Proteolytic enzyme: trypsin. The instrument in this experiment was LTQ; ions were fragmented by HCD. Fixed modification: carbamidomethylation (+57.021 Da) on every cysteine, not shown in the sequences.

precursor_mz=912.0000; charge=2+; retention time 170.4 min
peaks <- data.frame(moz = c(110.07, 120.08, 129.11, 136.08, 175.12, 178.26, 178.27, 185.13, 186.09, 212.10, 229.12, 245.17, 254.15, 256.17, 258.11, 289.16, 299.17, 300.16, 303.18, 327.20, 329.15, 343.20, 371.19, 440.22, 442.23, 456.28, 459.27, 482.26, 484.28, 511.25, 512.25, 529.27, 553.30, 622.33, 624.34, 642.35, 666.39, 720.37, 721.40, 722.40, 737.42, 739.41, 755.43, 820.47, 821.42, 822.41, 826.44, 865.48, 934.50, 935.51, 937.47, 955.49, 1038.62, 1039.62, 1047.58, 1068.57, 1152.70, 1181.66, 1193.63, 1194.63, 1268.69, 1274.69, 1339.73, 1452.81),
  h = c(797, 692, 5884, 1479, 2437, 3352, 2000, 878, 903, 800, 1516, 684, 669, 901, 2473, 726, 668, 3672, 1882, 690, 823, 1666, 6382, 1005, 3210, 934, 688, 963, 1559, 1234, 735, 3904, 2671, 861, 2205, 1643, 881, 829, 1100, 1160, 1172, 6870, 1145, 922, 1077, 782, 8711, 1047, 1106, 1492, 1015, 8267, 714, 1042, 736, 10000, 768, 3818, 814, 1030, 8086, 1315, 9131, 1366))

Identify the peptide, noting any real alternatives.
IDAAIASLLESPLPEGAR - 99%

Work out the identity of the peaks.
175.12: y_1
185.13: int AI
229.12: b_2
256.17: int AAI
258.11: int DAA
300.16: b_3
303.18: y_3
327.20: int AAIA
343.20: a_4
371.19: b_4
456.28: a_5
484.28: b_5
512.25: y_5-NH3
529.27: y_5
624.34: b_7-H2O
642.35: b_7
721.40: y_7-H2O
737.42: b_8-H2O
739.41: y_7
755.43: b_8
826.44: y_8
937.47: y_9-H2O
955.49: y_9
1068.57: y_10
1181.66: b_12
1268.69: y_12
1339.73: y_13
1452.81: y_14

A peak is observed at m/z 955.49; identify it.
The ion y_9 gives the peak at m/z 955.49; it corresponds to the last 9 residues (ESPLPEGAR), charge 1+.

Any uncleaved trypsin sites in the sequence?
Count: 0.

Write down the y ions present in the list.
y1, y3, y5, y7, y8, y9, y10, y12, y13 and y14.